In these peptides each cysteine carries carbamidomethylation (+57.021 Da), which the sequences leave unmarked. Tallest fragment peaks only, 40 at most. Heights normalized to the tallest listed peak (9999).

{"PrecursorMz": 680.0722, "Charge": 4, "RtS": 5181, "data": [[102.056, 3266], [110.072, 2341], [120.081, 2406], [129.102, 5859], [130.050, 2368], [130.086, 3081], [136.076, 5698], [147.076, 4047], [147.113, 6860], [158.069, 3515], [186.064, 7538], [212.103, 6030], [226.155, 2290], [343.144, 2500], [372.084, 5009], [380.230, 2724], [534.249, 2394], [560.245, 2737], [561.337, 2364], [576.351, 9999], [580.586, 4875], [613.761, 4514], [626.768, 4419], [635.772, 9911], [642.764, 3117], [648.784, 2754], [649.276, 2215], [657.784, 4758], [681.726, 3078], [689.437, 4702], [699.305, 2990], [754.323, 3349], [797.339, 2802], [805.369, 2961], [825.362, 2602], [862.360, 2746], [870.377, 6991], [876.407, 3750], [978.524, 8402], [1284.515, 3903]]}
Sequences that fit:
1) KPGPPVLSSDPNMLSNEEAGHHFEQ [good, 90%]
Modified residues: none
Calculated monoisotopic mass: 2716.2551 Da
Protein match: Nuclear pore complex protein Nup155 (NUP155, O75694)
Protein's organism: Homo sapiens
Order not fixed by the main ion series: K1-P2, G3-P4, P5-V6, S8-D10, P11-M13, S15-E18, G20-H21, H22-E24
Identified fragments:
102.06 → E immonium
110.07 → H immonium
120.08 → F immonium
130.05 → y(1)-NH3
147.08 → y(1)
212.10 → PN internal
226.16 → b(2)
343.14 → PNM internal
380.23 → b(4)
560.25 → y(4)
561.34 → PGPPVL internal
576.35 → b(6)
580.59 → y(15)³⁺
642.76 → y(11)²⁺
689.44 → b(7)
699.31 → y(12)²⁺
754.32 → y(6)
825.36 → y(7)
870.38 → y(15)²⁺
978.52 → b(10)
1284.52 → y(11)

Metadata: This one is from Homo sapiens. Experimental condition: method: Q Exactive, LC-MS/MS. Tandem mass spectra were obtained by HCD.